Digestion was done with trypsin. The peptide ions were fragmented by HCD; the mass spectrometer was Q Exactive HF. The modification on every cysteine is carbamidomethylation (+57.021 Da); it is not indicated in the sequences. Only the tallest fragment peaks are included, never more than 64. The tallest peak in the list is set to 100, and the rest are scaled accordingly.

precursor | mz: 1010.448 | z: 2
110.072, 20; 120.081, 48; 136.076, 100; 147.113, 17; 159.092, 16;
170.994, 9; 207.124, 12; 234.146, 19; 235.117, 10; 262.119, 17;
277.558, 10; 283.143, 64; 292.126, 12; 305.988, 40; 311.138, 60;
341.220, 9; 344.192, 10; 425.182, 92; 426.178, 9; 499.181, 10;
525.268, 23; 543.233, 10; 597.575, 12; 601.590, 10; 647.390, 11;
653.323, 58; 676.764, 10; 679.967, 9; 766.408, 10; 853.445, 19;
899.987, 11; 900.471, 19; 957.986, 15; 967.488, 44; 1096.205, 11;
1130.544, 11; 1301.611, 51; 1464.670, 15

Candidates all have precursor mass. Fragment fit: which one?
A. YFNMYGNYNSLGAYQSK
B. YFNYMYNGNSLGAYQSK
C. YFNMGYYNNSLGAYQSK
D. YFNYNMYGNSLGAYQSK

Best fit: A

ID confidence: 0.99
Labelled peaks: 120.08 -> immonium F; 136.08 -> immonium Y; 147.11 -> y1; 234.15 -> y2; 262.12 -> int(FN); 283.14 -> a2; 292.13 -> int(YQ); 311.14 -> b2; 344.19 -> y3-H2O; 425.18 -> b3; 525.27 -> y4; 653.32 -> y6; 766.41 -> y7; 853.45 -> y8; 967.49 -> y9; 1130.54 -> y10; 1301.61 -> y12; 1464.67 -> y13